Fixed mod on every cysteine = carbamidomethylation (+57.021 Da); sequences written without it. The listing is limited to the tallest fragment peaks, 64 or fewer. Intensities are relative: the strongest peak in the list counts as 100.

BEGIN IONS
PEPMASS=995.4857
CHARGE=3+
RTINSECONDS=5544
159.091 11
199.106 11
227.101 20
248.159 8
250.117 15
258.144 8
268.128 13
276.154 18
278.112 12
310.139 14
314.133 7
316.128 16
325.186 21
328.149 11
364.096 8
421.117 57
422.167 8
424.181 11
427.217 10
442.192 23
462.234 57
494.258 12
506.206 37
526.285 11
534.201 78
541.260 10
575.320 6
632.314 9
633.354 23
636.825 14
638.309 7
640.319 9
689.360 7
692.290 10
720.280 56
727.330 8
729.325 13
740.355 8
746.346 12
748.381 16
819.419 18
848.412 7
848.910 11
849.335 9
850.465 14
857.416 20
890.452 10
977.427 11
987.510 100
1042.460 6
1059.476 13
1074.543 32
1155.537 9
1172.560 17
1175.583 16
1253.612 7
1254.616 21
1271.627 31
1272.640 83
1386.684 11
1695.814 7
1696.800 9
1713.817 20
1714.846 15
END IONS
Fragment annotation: 248.159: y_2+, 633.354: y_6+, 748.381: y_7+, 819.419: y_8+, 890.452: y_9+, 987.510: y_10+, 494.258: y_10++, 1074.543: y_11+, 1175.583: y_12+, 1272.640: y_13+, 636.825: y_13++, 1386.684: y_14+, 1713.817: y_17+, 857.416: y_17++, 278.112: b_2+, 422.167: b_4+, 746.346: b_7+, 1059.476: b_10+, 1172.560: b_11+, 1271.627: b_12+, 1696.800: y_17-NH3+, 848.412: y_17-H2O++, 848.910: y_17-NH3++, 729.325: b_7-NH3+, 1155.537: b_11-NH3+, 1253.612: b_12-H2O+, 250.117: a_2+, 199.106: int. PT, 227.101: int. PE, 310.139: int. PET-H2O, 314.133: int. PSE, 325.186: int. PIN, 328.149: int. PET, 427.217: int. PSEI, 442.192: int. PETN, 526.285: int. PSEIV, 638.309: int. PINPSE
Top candidate: NYGSPINPSEIVPETNPTSPAADGTQVTK [99%]
Modifications: none | Molecular formula: C128H202N34O48 | Calculated monoisotopic mass: 2983.4411 Da | Precursor error: -1.9 ppm | Explained intensity: 57% | Backbone bonds with an ion: 16 of 28 | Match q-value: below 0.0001 | From protein: Low-density lipoprotein receptor-related protein 2 (LRP2, P98164) | Organism: Homo sapiens

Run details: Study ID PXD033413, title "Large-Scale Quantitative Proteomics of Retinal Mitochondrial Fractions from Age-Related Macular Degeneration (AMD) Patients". The biological source of the sample is Homo sapiens. Recorded for this sample: material: retinal pigment epithelium, organelle-enriched fraction; clinical group: early AMD (Minnesota Grading System stage 2). Peptides were generated by digestion with trypsin. MS used: Orbitrap Fusion Lumos.